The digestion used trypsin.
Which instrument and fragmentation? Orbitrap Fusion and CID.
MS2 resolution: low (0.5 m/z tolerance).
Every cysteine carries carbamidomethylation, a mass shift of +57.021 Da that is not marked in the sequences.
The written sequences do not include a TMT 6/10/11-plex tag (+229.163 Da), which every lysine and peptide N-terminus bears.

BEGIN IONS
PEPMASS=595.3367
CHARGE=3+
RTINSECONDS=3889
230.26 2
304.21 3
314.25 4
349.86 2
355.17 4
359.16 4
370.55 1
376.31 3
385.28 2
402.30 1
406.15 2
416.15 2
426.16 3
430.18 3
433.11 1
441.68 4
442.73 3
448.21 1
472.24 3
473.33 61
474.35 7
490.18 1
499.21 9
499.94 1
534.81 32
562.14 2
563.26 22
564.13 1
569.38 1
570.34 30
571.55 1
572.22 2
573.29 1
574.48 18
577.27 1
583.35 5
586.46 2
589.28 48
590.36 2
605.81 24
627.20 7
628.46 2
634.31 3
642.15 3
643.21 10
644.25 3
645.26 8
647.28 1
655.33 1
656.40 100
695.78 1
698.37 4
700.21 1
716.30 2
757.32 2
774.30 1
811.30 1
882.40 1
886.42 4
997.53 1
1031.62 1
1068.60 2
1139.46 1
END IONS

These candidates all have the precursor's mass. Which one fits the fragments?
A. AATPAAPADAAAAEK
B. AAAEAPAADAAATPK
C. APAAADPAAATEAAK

B (AAAEAPAADAAATPK).

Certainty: confident
Fragment ions: 376.31 is y1, 406.15 is b7(2+), 441.68 is b8(2+), 473.33 is y2, 474.35 is y2+i, 499.21 is b9(2+), 534.81 is b10(2+), 563.26 is y10-17(2+), 570.34 is b11(2+), 572.22 is b4, 574.48 is y3, 589.28 is parent-18(3+), 605.81 is b12(2+), 628.46 is y4-17, 643.21 is b5, 644.25 is b5+i, 645.26 is y4, 656.40 is b13(2+), 716.30 is y5